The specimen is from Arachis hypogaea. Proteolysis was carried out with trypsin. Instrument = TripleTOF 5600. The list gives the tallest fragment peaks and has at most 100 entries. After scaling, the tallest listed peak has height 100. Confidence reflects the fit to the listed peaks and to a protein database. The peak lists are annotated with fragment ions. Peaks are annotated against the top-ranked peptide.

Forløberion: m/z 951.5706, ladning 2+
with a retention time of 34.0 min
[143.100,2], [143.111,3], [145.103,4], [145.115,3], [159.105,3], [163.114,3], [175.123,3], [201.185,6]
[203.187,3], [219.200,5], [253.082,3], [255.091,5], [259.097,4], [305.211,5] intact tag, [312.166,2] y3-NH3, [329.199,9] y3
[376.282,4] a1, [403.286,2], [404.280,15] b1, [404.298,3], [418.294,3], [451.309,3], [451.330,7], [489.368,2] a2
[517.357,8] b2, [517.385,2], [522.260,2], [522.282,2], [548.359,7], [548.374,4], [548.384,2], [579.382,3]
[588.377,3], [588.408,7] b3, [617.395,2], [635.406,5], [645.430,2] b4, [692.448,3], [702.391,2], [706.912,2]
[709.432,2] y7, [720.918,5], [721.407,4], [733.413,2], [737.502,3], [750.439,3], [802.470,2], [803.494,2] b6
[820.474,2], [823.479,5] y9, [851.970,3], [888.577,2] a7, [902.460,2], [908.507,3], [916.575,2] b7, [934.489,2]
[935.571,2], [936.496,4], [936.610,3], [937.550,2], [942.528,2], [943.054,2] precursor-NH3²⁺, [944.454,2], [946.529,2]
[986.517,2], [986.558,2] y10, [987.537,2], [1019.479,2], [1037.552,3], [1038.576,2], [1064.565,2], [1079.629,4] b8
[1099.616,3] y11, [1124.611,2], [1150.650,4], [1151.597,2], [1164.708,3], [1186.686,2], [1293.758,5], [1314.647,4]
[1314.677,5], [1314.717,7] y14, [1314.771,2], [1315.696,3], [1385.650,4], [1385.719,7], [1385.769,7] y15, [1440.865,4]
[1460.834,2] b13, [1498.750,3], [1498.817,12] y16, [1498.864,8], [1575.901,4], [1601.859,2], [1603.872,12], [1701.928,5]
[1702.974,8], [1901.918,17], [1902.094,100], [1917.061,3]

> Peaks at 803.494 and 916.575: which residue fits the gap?
The difference is 113.081, which corresponds to leucine or isoleucine (L/I), residue mass 113.084.

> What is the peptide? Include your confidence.
[iTRAQ8plex]-VIAGASLYGGPGLIPGR (99%)

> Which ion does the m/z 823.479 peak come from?
m/z 823.479 is due to y9, that is, the last 9 residues (GGPGLIPGR), charge 1+.

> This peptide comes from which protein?
Subtilisin-like protease SBT1.5 (Ahy_B02g057863, A0A445ADC0), residues 368 to 384.